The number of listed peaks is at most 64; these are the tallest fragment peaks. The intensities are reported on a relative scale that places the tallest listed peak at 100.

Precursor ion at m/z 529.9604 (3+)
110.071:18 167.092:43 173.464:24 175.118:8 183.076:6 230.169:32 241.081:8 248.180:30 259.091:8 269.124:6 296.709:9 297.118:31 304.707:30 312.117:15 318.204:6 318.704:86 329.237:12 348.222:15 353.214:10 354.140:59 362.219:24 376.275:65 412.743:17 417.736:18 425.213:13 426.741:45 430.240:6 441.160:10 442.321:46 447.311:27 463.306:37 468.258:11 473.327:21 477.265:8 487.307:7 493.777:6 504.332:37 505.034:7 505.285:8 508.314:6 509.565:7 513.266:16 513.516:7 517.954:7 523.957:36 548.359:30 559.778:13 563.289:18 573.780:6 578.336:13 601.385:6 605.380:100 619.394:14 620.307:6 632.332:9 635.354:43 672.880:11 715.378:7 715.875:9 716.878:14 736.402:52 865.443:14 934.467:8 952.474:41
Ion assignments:
mz,ion
376.275,y1
463.306,y2
578.336,y3
635.354,y4
736.402,y5
865.443,y6
952.474,y7
573.780,y8++
329.237,b1
442.321,b2
318.704,b3++
362.219,b4++
426.741,b5++
477.265,b6++
563.289,b8++
934.467,y7-H2O
353.214,b4-H2O++
417.736,b5-H2O++
468.258,b6-H2O++
523.957,parent-H2O+++
110.071,immonium H
230.169,whole tag
Rank 1: (tmt)-VLH(cam)SETGDSK(tmt)
Assignment confidence: high, 90%
Other candidates: n/a
Modifications: a TMT 6/10/11-plex tag on the N-terminus, carbamidomethylation on H3 and a TMT 6/10/11-plex tag on K10
Molecular formula: C62[13C]8H116N16[15N]2O23
Monoisotopic mass: 1586.8670 Da
Error: -4.8 ppm
Bonds covered: 9 of 9
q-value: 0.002
Source protein: 3-hydroxybutyryl-CoA dehydrogenase-like protein (CTHT_0029120, G0S824)
Position in protein: 281-290
Taxon: Chaetomium thermophilum
Observed mass: 1586.859 Da
Order not fixed by the main ion series: none

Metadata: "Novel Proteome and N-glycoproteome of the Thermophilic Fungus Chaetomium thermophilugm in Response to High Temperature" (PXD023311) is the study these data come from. The sample comes from Thermochaetoides thermophila. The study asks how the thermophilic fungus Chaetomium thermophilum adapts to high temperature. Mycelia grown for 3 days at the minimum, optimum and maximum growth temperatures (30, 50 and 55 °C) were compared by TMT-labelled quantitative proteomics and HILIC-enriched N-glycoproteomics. Sample details: strain: CGMCC 3.17990; material: mycelium; medium: CCM medium; time: 3 days growth; temperature: 30, 50 and 55 °C mixed in one TMT set; fraction: 10. Digest: trypsin. Acquired on Q Exactive Plus with HCD.